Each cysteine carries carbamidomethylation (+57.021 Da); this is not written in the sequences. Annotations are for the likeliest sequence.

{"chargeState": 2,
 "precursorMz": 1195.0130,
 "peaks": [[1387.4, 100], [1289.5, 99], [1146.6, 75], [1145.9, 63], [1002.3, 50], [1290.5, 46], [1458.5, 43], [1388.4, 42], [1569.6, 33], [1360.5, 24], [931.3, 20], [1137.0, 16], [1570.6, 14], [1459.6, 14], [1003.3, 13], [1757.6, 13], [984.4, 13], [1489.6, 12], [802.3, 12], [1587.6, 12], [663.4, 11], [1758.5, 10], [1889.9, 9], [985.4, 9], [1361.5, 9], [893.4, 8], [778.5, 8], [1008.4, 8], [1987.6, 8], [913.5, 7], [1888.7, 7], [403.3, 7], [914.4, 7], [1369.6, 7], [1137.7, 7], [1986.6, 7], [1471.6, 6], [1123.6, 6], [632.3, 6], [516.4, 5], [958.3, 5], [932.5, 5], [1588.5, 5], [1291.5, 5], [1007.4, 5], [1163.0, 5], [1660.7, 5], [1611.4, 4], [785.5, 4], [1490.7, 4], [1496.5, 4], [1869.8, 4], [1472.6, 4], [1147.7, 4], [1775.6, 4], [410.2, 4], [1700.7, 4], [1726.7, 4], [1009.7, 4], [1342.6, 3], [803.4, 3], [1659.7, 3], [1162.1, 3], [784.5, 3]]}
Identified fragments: [(403.3, "y3 +EVR"), (516.4, "y4 +I"), (663.4, "y5 +F"), (778.5, "y6 +D"), (893.4, "y7 +D"), (1008.4, "y8 +D"), (1123.6, "y9 +D"), (1387.4, "y11 +PS[+79.9663]"), (1458.5, "y12 +A"), (1587.6, "y13 +E"), (1700.7, "y14 +I"), (1757.6, "y15 +G"), (1007.4, "y17++ +QQ"), (632.3, "b5"), (802.3, "b7 +GI"), (931.3, "b8 +E"), (1002.3, "b9 +A"), (1496.5, "b13"), (1611.4, "b14 +D"), (1726.7, "b15 +D"), (1986.6, "b17 +FI"), (1289.5, "y11-H3PO4"), (1369.6, "y11-H2O"), (1360.5, "y12-H3PO4"), (1489.6, "y13-H3PO4"), (1659.7, "y15-H3PO4"), (958.3, "y17-H3PO4++"), (913.5, "b8-H2O"), (984.4, "b9-H2O"), (1775.6, "b16-H3PO4"), (1888.7, "b17-H3PO4"), (1145.9, "precursor-H3PO4++"), (803.4, "b7 13C"), (1003.3, "b9 13C"), (1361.5, "y12-H3PO4 13C"), (1388.4, "y11 13C"), (1459.6, "y12 13C"), (1490.7, "y13-H3PO4 13C"), (1588.5, "y13 13C"), (1758.5, "y15 13C"), (1889.9, "b17-H3PO4 13C"), (1987.6, "b17 13C")]
Sequence: VFEQQGIEAPS[+79.9663]DDDDFIEVR [near certain]
Modified residues: phosphorylation on S11; Molecular formula: C100H150N25O41P; Theoretical neutral mass: 2388.0159 Da; Error: -1.8 ppm; Matched intensity: 72%; Precursor neutral mass: 2388.011 Da; Order not shown by the fragments: V1-E3, P10-S11, E18-R20

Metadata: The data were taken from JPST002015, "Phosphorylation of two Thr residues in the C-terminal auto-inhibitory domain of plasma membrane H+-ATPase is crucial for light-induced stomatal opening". Sample source (organism): Arabidopsis thaliana. The study asks how blue light activates the plasma membrane H+-ATPase in Arabidopsis guard cells. Guard cell protoplasts pre-illuminated with red light were given a blue light pulse and sampled before and at timepoints after the pulse for phosphoproteome analysis. Site-directed mutants of AHA1 phosphosites were used to test function. Recorded for this sample: material: guard cell protoplasts; extract: phosphopeptides (HAMMOC enrichment). The digesting enzyme was trypsin. The instrument used was LTQ Orbitrap. Fragment m/z values are accurate only to about 0.5.